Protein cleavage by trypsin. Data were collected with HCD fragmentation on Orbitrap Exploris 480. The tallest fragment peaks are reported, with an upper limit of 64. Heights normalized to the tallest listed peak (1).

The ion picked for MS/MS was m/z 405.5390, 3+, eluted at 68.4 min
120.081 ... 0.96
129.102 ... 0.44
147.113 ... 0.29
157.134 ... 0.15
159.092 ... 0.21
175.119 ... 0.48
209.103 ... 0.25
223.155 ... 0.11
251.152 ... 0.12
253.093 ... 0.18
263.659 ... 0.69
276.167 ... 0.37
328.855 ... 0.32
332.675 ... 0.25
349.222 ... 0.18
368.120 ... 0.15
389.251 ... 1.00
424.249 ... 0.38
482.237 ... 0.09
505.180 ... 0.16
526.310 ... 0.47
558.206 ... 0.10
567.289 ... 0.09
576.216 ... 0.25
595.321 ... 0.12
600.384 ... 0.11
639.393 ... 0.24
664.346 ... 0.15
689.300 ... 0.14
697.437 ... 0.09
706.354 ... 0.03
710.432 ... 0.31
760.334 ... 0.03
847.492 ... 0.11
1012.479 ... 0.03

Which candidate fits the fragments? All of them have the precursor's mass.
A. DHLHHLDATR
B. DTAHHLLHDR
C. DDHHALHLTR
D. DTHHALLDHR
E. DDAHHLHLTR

Result: C, DDHHALHLTR. b and y ions matched to peaks: 3 for A, 1 for B, 14 for C, 1 for D and 8 for E.

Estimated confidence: 0.99
Peak labels: 175.12 (y1), 209.10 (int(HA)), 223.16 (int(LH-CO)), 251.15 (int(LH)), 253.09 (b4^2+), 263.66 (y4^2+), 276.17 (y2), 328.86 (y8^3+), 368.12 (b3), 389.25 (y3), 424.25 (y7^2+), 505.18 (b4), 526.31 (y4), 558.21 (b5-H2O), 576.22 (b5), 639.39 (y5), 689.30 (b6), 710.43 (y6), 847.49 (y7)